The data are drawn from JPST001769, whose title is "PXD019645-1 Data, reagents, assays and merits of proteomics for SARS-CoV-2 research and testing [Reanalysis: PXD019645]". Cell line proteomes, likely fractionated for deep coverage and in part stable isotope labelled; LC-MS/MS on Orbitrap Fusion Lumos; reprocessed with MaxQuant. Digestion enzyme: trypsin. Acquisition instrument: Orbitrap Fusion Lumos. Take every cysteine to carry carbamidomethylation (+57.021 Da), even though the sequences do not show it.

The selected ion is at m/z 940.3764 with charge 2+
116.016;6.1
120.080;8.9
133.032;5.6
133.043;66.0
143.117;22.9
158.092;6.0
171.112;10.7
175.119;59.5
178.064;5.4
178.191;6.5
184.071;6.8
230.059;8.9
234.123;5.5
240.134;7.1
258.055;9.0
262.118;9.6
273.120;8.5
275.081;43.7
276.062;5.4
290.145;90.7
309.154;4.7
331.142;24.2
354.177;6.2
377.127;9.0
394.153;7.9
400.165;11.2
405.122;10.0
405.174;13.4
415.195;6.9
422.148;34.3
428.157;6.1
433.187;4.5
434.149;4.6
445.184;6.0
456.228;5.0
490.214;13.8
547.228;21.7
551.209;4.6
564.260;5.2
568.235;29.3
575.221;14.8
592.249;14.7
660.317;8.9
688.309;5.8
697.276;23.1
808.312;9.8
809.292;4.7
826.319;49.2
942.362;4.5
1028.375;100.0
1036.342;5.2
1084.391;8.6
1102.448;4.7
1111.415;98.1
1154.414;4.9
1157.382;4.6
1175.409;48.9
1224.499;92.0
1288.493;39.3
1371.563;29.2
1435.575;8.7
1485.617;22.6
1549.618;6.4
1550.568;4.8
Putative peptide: GLCNFLM(ox)SDEEYDDR
Est. probability: 99%
Competing matches: none
Monoisotopic mass: 1878.7400 Da; Precursor mass error: -0.9 ppm; Share of listed intensity explained: 83%; Bond coverage: 12 of 14; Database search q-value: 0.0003; Observed mass: 1878.738 Da
Assignments: 175.119: y1, 290.145: y2, 405.174: y3, 568.235: y4, 697.276: y5, 826.319: y6, 1028.375: y8, 1175.409: y9, 1288.493: y10, 1435.575: y11, 1549.618: y12, 171.112: b2, 331.142: b3, 445.184: b4, 592.249: b5, 158.092: y1-NH3, 273.120: y2-NH3, 551.209: y4-NH3, 808.312: y6-H2O, 809.292: y6-NH3, 1111.415: y9-CH4SO, 1224.499: y10-CH4SO, 1371.563: y11-CH4SO, 1485.617: y12-CH4SO, 428.157: b4-NH3, 575.221: b5-NH3, 688.309: b6-NH3, 143.117: a2, 564.260: a5, 234.123: int. NF-CO, 262.118: int. NF, 275.081: int. CN, 422.148: int. CNF, 120.080: imm(F), 133.043: imm(C(cam))